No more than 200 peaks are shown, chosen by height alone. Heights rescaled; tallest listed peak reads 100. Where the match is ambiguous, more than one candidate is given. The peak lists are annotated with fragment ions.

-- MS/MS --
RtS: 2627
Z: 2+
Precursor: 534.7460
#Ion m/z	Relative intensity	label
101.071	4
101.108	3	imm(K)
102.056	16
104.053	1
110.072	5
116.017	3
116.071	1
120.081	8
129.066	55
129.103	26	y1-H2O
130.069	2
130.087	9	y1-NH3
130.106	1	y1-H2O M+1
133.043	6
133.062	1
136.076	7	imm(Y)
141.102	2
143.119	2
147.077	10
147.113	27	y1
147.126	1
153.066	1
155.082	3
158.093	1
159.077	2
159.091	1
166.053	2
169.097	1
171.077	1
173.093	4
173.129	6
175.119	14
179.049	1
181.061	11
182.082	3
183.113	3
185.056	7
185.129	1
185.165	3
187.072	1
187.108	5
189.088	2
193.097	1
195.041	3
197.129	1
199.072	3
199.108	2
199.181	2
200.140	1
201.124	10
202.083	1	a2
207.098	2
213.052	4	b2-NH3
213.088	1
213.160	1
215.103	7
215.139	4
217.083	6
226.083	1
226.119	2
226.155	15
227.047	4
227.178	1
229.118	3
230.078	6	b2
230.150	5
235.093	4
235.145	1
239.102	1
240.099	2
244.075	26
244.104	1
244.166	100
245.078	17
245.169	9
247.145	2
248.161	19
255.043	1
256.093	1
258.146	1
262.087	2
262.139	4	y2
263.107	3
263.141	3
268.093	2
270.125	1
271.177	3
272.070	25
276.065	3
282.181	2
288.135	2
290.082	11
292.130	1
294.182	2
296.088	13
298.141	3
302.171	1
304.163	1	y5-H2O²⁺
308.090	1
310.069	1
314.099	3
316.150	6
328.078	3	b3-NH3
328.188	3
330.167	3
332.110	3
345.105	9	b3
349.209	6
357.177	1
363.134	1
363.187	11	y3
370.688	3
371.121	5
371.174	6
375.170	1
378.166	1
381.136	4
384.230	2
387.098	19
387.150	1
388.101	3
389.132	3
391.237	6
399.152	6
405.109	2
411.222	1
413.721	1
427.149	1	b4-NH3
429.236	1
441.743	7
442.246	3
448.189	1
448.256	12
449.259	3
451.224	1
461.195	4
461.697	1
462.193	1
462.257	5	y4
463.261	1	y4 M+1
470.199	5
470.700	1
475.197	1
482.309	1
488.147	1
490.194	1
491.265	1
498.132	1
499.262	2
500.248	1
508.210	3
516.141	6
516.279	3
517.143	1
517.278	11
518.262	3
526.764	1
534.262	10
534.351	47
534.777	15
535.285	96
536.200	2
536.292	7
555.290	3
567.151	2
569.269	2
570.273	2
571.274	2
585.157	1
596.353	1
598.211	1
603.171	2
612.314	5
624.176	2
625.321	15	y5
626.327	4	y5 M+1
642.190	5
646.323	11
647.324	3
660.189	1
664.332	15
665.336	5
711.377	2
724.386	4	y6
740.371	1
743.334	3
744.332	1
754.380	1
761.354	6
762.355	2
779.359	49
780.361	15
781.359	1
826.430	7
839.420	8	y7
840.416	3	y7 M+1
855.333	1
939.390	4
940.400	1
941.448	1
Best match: DNDVYVTDK [90%]
Chemical formula: C45H69N11O19
Intensity explained: 13%
Bonds covered: 7 of 8
Measured neutral mass: 1067.477 Da
Order not shown by the fragments: D1-N2

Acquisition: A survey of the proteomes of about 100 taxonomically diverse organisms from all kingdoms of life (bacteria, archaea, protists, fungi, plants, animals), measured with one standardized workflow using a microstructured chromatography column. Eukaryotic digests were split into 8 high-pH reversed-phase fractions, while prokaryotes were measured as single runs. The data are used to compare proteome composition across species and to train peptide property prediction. Recorded for this sample: organism: Gallus gallus; fraction: high-pH fraction 7. The protease used was trypsin. Acquisition details: instrument Q Exactive, fragmentation HCD.